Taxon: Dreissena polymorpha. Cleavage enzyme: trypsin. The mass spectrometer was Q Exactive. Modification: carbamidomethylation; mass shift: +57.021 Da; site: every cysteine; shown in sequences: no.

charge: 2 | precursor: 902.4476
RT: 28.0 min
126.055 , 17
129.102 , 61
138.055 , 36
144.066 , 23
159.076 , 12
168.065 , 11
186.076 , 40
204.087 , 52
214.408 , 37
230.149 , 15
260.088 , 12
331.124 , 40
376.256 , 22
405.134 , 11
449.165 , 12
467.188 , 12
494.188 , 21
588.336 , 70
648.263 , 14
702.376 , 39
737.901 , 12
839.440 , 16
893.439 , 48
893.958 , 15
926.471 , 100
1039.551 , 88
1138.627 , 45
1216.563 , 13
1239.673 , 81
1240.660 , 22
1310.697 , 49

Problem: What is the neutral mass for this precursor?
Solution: In daltons, 1802.881, from (m/z − 1.00728) × 2.

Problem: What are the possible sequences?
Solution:
  ASGDYATVISHNPDTKK, 0.99

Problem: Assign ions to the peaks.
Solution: y1-H2O at 129.10, b2 at 159.08, internal TK at 230.15, internal SGD at 260.09, b4 at 331.12, y3 at 376.26, b5 at 494.19, y5 at 588.34, b7-H2O at 648.26, y6 at 702.38, y7 at 839.44, parent-H2O++ at 893.44, y8 at 926.47, y9 at 1039.55, y10 at 1138.63, b12 at 1216.56, y11 at 1239.67, y12 at 1310.70

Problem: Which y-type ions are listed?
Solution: y3, y5, y6, y7, y8, y9, y10, y11 and y12.

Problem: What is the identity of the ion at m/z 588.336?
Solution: The signal at m/z 588.336 is annotated y5: the last 5 residues (PDTKK), charge 1+.